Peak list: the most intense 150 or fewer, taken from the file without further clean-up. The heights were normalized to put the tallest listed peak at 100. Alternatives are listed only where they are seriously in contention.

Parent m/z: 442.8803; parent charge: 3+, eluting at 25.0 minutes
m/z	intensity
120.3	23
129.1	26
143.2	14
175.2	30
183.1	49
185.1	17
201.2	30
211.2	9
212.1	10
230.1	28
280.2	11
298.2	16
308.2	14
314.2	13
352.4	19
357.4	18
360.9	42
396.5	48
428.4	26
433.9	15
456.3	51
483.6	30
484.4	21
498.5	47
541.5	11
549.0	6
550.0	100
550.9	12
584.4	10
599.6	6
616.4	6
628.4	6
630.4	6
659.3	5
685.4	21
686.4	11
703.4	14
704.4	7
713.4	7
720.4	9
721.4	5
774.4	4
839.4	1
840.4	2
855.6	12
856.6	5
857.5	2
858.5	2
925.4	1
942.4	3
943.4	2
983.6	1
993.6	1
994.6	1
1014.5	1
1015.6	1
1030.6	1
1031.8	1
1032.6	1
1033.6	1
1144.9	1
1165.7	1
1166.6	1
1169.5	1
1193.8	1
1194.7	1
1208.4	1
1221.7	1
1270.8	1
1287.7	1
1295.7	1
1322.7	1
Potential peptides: {"EVCGFAPYERR": "near certain, 99%"}
Chemical formula: C58H87N17O17S | Monoisotopic mass: 1325.6187 Da | Precursor mass error: +0.3 ppm | Explained intensity: 42% | Backbone bonds with an ion: 6 of 10 | Protein: Large ribosomal subunit protein eL36 (Rpl36, P47964) | Position in protein: 46-56 | Organism: Mus musculus | Order taken from the database: G4-F5, P7-R10
Peak identities: 120.3 [immonium F]; 175.2 [y1]; 201.2 [a2]; 211.2 [b2-H2O]; 314.2 [b3-H2O or y2-NH3]; 360.9 [y5(2+)]; 396.5 [y6(2+)]; 498.5 [y8(2+)]; 550.0 [y9(2+)]; 599.6 [y10(2+)]; 703.4 [y5-NH3]; 720.4 [y5]; 721.4 [y5 isotope]; 774.4 [y6-NH3]

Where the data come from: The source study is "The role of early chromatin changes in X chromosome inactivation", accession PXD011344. The material is from Mus musculus. Sample details: strain: TX1072 female embryonic stem cell line or derived clone; material: embryonic stem cell nuclear extract; extract: anti-FLAG immunoprecipitation, on-bead digest. Protein cleavage by trypsin. How were the spectra acquired? On Orbitrap Fusion, using HCD. Expect fragment mass errors of up to 0.5 m/z.